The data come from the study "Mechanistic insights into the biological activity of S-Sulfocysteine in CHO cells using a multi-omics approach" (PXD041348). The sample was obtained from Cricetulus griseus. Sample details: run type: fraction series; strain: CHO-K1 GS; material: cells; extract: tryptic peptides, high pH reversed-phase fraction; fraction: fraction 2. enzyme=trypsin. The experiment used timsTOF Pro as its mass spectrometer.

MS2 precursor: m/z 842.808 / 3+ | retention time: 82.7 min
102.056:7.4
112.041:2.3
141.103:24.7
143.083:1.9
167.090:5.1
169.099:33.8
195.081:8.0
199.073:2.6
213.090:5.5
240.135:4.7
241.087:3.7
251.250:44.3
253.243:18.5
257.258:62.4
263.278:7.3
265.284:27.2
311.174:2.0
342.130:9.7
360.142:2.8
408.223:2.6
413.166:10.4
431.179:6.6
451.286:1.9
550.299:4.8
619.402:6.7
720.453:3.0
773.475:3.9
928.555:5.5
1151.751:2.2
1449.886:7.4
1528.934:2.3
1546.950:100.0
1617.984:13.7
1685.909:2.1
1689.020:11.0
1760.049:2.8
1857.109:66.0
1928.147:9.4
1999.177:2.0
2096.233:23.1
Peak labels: 1546.950 (y9) | 1857.109 (y13) | 169.099 (AP internal) | 141.103 (AP-CO internal) | 2096.233 (y16) | 1617.984 (y10) | 1689.020 (y11) | 413.166 (b4-H2O) | 342.130 (b3-H2O) | 1928.147 (y14) | 1449.886 (y8) | 102.056 (a1) | 619.402 (y3) | 431.179 (b4) | 240.135 (APA internal) | 720.453 (y4) | 360.142 (b3) | 1760.049 (y12) | 408.223 (PAAPA internal) | 1528.934 (y9-H2O) | 1999.177 (y15) | 311.174 (APAA internal) | 143.083 (AA internal)
What it could be:
1. [Acetyl]-SETAPAAPAAAPPAEK[TMTpro]TPAK[TMTpro] (0.99)
Mods: acetylation on the N-terminus, a TMTpro tag on K16 and a TMTpro tag on K20
Elemental formula: C100[13C]14H186N24[15N]4O35
Share of listed intensity explained: 63%
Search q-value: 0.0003
Neutral mass: 2525.402 Da
Order taken from the database: S1-T3, P13-K16, P18-K20